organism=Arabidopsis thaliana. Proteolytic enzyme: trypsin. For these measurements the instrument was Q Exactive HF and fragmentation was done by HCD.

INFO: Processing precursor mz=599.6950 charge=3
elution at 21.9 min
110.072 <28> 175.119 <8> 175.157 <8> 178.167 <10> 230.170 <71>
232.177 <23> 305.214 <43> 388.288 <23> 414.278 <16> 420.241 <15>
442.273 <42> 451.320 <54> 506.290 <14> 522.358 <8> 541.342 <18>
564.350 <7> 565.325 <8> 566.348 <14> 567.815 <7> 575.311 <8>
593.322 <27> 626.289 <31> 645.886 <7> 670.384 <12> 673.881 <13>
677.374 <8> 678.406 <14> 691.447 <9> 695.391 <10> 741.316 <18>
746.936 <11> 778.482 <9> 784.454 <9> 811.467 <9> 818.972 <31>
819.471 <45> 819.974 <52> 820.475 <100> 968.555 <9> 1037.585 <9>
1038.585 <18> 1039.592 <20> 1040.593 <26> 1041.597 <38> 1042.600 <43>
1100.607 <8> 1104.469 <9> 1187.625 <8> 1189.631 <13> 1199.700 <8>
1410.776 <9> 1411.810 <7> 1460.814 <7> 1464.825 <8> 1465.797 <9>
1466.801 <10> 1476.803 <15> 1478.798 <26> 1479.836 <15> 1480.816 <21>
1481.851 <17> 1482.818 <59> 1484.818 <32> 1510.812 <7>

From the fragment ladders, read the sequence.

With m/z 599.6950 and charge 3+, the precursor has a neutral mass of 1796.063 Da.

y ions, from the C-terminus, starting at water plus a proton (19.018):
y1 451.320: +432.302 = K(+304.21)
y2 566.348: +115.028 = D
y3 695.391: +129.043 = E
Last y ion to MH+: 1101.68 = residues not identified by this step

b series, N-terminal residue first, counted from a proton (1.007):
b1 442.273: +441.266 = H with the terminal +304.21
b2 541.342: +99.069 = V
b3 670.384: +129.042 = E

Across the two ladders, b 670.384 to the complement of y 695.391: 432.30 = K(+304.21)

The spectrum is assigned to [+304.2071]-HVEK[+304.2071]EDK[+304.2071], calculated mass 1796.061 Da.

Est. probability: 99%
Peak assignments:
y1 451.32
y2 566.35
y3 695.39
y4++ 564.35
y6++ 678.41
b1 442.27
b2 541.34
b3 670.38
b6++ 673.88
y3-H2O 677.37
a1 414.28
imm(H) 110.07
cleaved tag 305.21